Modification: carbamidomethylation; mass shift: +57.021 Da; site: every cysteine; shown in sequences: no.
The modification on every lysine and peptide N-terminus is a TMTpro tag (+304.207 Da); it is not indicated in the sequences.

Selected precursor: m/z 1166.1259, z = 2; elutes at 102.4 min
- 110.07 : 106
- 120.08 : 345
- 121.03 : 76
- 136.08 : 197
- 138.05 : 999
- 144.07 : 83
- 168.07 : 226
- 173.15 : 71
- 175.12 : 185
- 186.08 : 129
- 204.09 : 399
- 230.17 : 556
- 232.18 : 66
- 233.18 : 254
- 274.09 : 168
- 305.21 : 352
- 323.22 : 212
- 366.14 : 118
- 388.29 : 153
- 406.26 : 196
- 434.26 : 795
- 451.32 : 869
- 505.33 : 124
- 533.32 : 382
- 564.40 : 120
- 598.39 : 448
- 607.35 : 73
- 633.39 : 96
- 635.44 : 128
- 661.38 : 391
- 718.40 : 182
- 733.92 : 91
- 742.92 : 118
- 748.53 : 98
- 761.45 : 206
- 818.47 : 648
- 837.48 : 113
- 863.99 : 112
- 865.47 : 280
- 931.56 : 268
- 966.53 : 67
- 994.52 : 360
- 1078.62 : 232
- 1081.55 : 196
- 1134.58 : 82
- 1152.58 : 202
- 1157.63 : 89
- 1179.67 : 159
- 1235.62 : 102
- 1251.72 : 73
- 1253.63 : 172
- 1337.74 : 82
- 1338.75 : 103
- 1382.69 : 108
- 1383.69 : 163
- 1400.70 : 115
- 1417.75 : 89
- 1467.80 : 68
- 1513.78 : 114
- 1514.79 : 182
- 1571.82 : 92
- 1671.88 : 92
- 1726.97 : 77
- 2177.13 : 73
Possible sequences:
#1 EVQGFESATFLGYFK (high)
Elemental formula: C98[13C]14H165N19[15N]4O30
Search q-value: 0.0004
Observed mass: 2330.237 Da
Stretches of unproven order: none
Marked peaks: 120.08 -> immonium F | 136.08 -> immonium Y | 305.21 -> intact tag | 406.26 -> a1 | 434.26 -> b1 | 451.32 -> y1 | 505.33 -> a2 | 533.32 -> b2 | 598.39 -> y2 | 633.39 -> a3 | 661.38 -> b3 | 718.40 -> b4 | 761.45 -> y3 | 818.47 -> y4 | 837.48 -> a5 | 865.47 -> b5 | 931.56 -> y5 | 966.53 -> a6 | 994.52 -> b6 | 1078.62 -> y6 | 1081.55 -> b7 | 1134.58 -> b8-H2O | 1152.58 -> b8 | 1179.67 -> y7 | 1235.62 -> b9-H2O | 1253.63 -> b9 | 1337.74 -> y9 | 1338.75 -> y9 isotope | 1382.69 -> b10-H2O | 1383.69 -> b10-H2O isotope | 1400.70 -> b10 | 1513.78 -> b11 | 1514.79 -> b11 isotope

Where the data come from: The sample originates from Homo sapiens. Proteins were cut into peptides with trypsin. The measurements used Orbitrap Exploris 480 as the mass spectrometer and HCD for fragmentation.